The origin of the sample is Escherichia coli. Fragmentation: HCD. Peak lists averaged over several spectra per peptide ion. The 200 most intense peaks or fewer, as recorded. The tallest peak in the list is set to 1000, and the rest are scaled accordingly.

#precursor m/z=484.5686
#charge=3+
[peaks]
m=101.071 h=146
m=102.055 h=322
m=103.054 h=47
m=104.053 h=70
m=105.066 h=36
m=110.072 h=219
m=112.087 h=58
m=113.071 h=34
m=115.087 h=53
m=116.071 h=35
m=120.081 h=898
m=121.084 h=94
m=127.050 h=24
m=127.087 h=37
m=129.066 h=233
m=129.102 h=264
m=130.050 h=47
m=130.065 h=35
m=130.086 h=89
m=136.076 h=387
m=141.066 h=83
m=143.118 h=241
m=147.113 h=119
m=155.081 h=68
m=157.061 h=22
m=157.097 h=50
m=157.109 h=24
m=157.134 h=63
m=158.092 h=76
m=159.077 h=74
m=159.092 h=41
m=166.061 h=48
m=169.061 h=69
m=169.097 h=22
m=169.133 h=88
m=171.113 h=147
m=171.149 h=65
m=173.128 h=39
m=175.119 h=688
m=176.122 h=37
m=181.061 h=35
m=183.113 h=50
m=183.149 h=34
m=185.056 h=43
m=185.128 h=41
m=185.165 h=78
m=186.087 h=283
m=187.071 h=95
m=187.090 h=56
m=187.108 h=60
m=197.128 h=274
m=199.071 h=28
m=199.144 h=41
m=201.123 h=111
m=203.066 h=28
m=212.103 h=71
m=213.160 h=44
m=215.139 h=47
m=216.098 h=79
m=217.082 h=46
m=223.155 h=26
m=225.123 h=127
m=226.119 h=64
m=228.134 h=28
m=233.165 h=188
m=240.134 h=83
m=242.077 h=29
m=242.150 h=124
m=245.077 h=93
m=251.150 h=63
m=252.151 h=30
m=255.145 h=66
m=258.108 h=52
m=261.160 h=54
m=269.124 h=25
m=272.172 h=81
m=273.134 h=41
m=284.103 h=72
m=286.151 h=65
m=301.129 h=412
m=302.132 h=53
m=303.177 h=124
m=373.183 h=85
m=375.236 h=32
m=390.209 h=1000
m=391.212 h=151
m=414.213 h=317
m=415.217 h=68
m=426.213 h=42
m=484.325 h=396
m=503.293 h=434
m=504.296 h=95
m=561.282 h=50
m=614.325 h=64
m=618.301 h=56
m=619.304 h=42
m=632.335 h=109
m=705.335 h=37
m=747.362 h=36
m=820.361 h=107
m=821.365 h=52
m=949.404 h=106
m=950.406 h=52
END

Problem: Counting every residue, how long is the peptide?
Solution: Its length is 12 residues.

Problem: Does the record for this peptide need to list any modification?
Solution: Nope.

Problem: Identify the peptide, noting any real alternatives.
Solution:
1. YHLFGSDELSQR	99%

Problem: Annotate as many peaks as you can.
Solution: 101.071 imm. Q, 102.055 imm. E, 110.072 imm. H, 112.087 imm. R-NH3, 120.081 imm. F, 121.084 imm. F M+1, 136.076 imm. Y, 157.109 y_1-H2O, 158.092 y_1-NH3, 173.128 LS-CO internal, 175.119 y_1, 176.122 y_1 M+1, 183.113 LS-H2O internal, 185.056 SD-H2O internal, 201.123 LS internal, 203.066 SD internal, 216.098 SQ internal, 217.082 DE-CO internal, 223.155 HL-CO internal, 233.165 LF-CO internal, 245.077 DE internal, 251.150 HL internal, 261.160 LF internal, 273.134 a_2, 286.151 y_2-NH3, 301.129 b_2, 302.132 b_2 M+1, 303.177 y_2, 373.183 y_3-NH3, 390.209 y_3, 391.212 y_3 M+1, 414.213 b_3, 415.217 b_3 M+1, 503.293 y_4, 504.296 y_4 M+1, 561.282 b_4, 614.325 y_5-H2O, 618.301 b_5, 619.304 b_5 M+1, 632.335 y_5, 705.335 b_6, 747.362 y_6, 820.361 b_7, 821.365 b_7 M+1, 949.404 b_8, 950.406 b_8 M+1

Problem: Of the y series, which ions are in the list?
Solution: y1, y2, y3, y4, y5 and y6.

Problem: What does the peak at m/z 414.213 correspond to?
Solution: m/z 414.213 represents b_3, namely the first 3 residues (YHL), charge 1+.

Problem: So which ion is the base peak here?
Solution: At m/z 390.209 the ion is y_3, which denotes the last 3 residues (SQR), charge 1+.

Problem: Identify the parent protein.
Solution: NADH-quinone oxidoreductase subunit G (nuoG, P33602), residues 816 to 827.